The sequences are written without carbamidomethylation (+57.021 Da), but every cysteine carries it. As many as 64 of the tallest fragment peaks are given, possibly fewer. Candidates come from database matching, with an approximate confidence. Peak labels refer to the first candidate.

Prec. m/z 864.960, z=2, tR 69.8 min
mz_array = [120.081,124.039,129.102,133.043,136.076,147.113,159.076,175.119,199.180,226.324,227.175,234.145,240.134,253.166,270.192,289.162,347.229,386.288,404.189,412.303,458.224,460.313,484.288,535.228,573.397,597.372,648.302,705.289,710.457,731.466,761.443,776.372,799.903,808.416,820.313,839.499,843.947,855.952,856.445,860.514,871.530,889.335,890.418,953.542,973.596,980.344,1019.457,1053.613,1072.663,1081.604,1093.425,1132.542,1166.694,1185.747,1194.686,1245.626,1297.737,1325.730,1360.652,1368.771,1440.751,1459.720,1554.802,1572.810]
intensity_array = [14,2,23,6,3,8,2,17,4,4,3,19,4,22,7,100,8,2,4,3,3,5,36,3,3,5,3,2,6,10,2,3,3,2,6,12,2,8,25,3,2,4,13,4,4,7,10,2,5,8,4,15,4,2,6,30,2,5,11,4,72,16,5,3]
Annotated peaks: 175.12 y1 +R, 289.16 y2 +N, 404.19 y3 +D, 535.23 y4 +M, 776.37 y6 +QL, 890.42 y7 +N, 1019.46 y8 +E, 1132.54 y9 +L, 1245.63 y10 +I, 1360.65 y11 +D, 1459.72 y12 +V, 808.42 y13++ +R, 270.19 b2 +IR, 484.29 b4 +VD, 597.37 b5 +I, 710.46 b6 +L, 839.50 b7 +E, 953.54 b8 +N, 1081.60 b9 +Q, 1194.69 b10 +L, 1325.73 b11 +M, 1440.75 b12 +D, 1554.80 b13 +N, 799.90 y13-NH3++, 253.17 b2-NH3, 1053.61 a9, 1166.69 a10, 1297.74 a11, 855.95 prec-H2O++, 856.45 prec-NH3++, 199.18 IL-CO internal, 227.18 IL internal
Match: IRVDILENQLMDNR
Estimated probability: 99%
Modified residues: none | Chemical formula: C72H125N23O24S | Bond coverage: 13 of 13 | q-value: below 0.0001 | Neutral mass: 1727.905 Da
Probable second peptide in the scan: KEAESCDCLQGFQLTHSLGGGTGSGM[Oxidation]GTLLISK [z=4] - 147.11 y1, 234.15 y2, 347.23 y3, 458.22 b4, 460.31 y4, 573.40 y5, 705.29 b6, 731.47 y7, 820.31 b7, 980.34 b8, 1093.43 b9

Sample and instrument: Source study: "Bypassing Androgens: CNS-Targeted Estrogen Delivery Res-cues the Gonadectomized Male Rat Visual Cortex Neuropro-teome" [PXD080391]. The biological material was derived from Rattus norvegicus. Sample conditions: strain: Brown Norway; material: visual cortex; treatment: orchiectomy. The protein sample was treated with trypsin for digestion. Data were collected on Orbitrap Exploris 480.